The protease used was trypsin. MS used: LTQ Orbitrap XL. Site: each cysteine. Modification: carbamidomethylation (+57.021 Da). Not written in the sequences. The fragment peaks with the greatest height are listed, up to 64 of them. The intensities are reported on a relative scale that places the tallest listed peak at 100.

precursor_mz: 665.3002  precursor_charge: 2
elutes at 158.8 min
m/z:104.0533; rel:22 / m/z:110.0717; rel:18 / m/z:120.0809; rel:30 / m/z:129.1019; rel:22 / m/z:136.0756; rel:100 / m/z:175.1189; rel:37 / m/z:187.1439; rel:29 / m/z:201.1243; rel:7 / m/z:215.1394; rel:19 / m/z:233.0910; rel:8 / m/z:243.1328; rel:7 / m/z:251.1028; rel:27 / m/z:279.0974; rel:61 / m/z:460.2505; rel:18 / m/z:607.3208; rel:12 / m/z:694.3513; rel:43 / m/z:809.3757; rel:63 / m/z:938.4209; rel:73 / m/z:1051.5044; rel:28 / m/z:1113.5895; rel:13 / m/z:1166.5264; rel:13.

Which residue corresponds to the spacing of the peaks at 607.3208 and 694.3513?
Gap 87.0305: serine (S), residue mass 87.0320.

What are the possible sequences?
YDIEDSFGIDR
Probability correct: 99%

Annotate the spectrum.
{"175.1189": "y1", "460.2505": "y4", "607.3208": "y5", "694.3513": "y6", "809.3757": "y7", "938.4209": "y8", "1051.5044": "y9", "1166.5264": "y10", "279.0974": "b2", "251.1028": "a2", "215.1394": "int IE-CO", "243.1328": "int IE", "120.0809": "Imm-F", "136.0756": "Imm-Y"}